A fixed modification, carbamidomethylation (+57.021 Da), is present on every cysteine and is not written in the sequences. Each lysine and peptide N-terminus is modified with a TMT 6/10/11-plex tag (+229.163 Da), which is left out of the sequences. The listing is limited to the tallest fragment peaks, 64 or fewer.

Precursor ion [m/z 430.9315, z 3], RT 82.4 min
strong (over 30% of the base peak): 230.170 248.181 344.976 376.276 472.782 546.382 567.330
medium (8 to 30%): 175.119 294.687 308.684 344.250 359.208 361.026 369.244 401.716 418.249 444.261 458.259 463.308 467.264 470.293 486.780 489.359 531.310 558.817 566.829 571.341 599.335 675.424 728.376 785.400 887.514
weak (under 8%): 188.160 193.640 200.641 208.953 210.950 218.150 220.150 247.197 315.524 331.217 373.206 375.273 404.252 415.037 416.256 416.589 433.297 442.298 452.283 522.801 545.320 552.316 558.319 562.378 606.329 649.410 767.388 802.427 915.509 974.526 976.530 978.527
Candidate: RTEEGLK (confident)
Modifications: only the fixed ones
Monoisotopic mass: 1289.7709 Da
Error: +1.4 ppm
Intensity explained: 38%
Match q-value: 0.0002
What each peak is:
m/z 193.640: b1(2+)
m/z 230.170: whole tag
m/z 308.684: b3(2+)
m/z 373.206: b4(2+)
m/z 376.276: y1
m/z 401.716: b5(2+)
m/z 458.259: b6(2+)
m/z 470.293: b2-NH3
m/z 489.359: y2
m/z 546.382: y3
m/z 599.335: b3-NH3
m/z 675.424: y4
m/z 728.376: b4-NH3
m/z 785.400: b5-NH3
m/z 802.427: b5
m/z 887.514: a6
m/z 915.509: b6

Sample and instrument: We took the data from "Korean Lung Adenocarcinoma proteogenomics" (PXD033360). Sampled organism(s): Homo sapiens. Sample details: material: lung tissue; clinical group: never-smoker lung adenocarcinoma without EGFR or ALK alteration; extract: tryptic peptides, high-pH reversed-phase fraction, global proteome; fraction: 9. Protein cleavage by trypsin. Instrument: Q Exactive; fragmentation: HCD.